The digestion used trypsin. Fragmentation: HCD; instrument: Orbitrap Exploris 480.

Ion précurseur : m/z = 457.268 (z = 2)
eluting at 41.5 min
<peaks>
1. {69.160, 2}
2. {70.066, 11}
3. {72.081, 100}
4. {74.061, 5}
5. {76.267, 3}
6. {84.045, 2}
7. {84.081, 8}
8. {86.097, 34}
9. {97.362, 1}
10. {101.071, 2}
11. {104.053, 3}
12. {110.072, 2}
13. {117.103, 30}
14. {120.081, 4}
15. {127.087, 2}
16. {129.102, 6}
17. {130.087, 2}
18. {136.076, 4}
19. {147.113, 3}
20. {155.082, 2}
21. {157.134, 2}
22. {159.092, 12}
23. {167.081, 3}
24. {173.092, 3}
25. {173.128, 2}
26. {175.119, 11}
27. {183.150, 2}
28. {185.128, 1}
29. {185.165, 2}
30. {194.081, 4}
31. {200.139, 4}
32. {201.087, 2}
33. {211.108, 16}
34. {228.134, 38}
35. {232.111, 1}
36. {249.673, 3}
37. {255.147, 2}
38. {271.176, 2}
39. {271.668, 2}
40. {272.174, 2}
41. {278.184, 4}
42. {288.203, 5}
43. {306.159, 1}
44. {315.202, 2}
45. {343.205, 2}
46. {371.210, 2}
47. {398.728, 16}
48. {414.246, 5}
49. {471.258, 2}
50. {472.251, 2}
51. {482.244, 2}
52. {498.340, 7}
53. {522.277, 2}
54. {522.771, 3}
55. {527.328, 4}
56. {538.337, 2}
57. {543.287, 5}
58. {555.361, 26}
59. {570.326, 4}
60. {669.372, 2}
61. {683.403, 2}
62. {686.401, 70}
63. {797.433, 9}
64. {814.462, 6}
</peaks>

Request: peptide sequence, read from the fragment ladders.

From precursor m/z 457.268 and charge 2+, the neutral mass comes to 912.521 Da.

y series read C-terminus first; origin at water plus a proton (19.018):
y1 175.119: +156.101 = R
y2 288.203: +113.084 = L/I
y4 498.340: +210.137 = a mass that would fit L/I + P
y5 555.361: +57.021 = G
y6 686.401: +131.040 = M
y7 814.462: +128.061 = Q
Interval from the last y ion to the full peptide (MH+): 99.07 = V

Reading, N- to C-terminus: VQMG{210.137}LR (unresolved stretches are given as masses). L is written for L/I.

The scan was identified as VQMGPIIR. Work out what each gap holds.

The gap of 210.137 is PI, calculated 210.137.
Its calculated mass is 912.522 Da, and the precursor gives 912.521.

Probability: 99%
Peaks accounted for: {"70.066": "imm(P)", "72.081": "imm(V)", "84.045": "imm(Q-NH3)", "86.097": "imm(L/I)", "101.071": "imm(Q)", "104.053": "imm(M)", "127.087": "int GP-CO", "155.082": "int GP", "175.119": "y1", "200.139": "a2", "211.108": "b2-NH3", "228.134": "b2", "249.673": "y4^2", "271.176": "y2-NH3", "278.184": "y5^2", "288.203": "y2", "498.340": "y4", "538.337": "y5-NH3", "555.361": "y5", "669.372": "y6-NH3", "686.401": "y6", "797.433": "y7-NH3", "814.462": "y7"}